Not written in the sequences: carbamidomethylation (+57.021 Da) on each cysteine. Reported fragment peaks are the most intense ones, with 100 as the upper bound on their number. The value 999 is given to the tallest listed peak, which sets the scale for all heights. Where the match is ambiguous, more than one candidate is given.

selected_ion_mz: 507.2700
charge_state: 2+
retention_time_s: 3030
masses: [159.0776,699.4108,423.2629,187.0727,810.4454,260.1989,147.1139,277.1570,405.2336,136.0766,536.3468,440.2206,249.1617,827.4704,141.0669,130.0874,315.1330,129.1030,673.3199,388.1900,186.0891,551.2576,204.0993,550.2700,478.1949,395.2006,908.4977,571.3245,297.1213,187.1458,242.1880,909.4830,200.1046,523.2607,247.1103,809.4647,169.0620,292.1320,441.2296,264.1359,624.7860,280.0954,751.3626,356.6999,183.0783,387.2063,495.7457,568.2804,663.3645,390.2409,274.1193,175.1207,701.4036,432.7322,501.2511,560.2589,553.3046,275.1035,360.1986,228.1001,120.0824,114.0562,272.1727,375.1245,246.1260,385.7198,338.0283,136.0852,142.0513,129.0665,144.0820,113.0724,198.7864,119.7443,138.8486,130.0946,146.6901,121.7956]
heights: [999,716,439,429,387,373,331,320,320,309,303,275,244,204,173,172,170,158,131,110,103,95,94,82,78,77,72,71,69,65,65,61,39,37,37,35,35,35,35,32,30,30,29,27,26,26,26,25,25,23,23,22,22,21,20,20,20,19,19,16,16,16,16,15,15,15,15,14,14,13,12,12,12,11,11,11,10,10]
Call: DAQYLYLK (0.99)
PTMs: none; Error: +2.5 ppm; Bonds covered: 6 of 7; Order not shown by the fragments: D1-A2
Labelled peaks: y1-H2O (129.10); y1-NH3 (130.09); Y immonium (136.08); y1 (147.11); a2 (159.08); b2-H2O (169.06); b2 (187.07); internal-AQ (200.10); y2-H2O (242.19); internal-YL-CO (249.16); y2 (260.20); internal-QY-CO (264.14); internal-YL (277.16); internal-QY (292.13); b3-H2O (297.12); b3 (315.13); internal-LYL (390.24); y3 (423.26); internal-YLY (440.22); b4 (478.19); y4 (536.35); internal-YLYL (553.30); internal-QYLY (568.28); y5 (699.41); y6-NH3 (810.45); y6 (827.47)

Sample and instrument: The sample analysed here came from Homo sapiens. Cleavage enzyme: trypsin. Spectra were acquired by HCD fragmentation.